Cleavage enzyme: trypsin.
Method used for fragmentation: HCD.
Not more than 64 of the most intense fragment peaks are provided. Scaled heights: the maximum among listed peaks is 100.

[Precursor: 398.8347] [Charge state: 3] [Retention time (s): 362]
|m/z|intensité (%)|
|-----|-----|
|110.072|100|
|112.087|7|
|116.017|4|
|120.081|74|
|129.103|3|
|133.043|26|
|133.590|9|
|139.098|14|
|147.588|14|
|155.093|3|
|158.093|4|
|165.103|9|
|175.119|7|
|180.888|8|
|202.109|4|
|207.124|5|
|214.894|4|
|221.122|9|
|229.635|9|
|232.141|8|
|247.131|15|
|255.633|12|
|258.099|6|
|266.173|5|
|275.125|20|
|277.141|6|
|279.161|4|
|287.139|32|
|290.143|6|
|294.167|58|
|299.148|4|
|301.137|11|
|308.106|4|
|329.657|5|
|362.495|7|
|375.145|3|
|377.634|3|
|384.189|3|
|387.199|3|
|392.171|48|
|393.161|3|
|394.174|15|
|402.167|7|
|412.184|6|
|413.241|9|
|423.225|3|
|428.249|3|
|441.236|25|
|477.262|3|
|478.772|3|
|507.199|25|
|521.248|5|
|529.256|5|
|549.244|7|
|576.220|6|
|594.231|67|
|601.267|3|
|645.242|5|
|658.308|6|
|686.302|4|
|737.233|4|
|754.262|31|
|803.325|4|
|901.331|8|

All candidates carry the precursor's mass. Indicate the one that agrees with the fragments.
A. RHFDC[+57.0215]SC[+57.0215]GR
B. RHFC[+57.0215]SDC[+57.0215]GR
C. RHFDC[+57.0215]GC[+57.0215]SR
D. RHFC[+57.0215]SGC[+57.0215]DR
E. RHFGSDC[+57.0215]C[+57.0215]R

Option B. Matched b and y ion counts: 12 for A, 16 for B, 8 for C, 13 for D and 8 for E.

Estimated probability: 99%
Ion assignments:
110.07 immonium H
112.09 immonium R-17
120.08 immonium F
133.04 immonium C(cam)
147.59 b2^2
158.09 y1-17
175.12 y1
221.12 b3^2
232.14 y2
266.17 a2
277.14 b2-17
294.17 b2
301.14 b4^2
308.11 int. FC[+57.0215]
375.15 y3-17
377.63 y6^2
392.17 y3
393.16 parent-17^3
402.17 b6^2
413.24 a3
423.23 b3-18
441.24 b3
507.20 y4
576.22 y5-18
594.23 y5
601.27 b4
737.23 y6-17
754.26 y6
803.33 b6
901.33 y7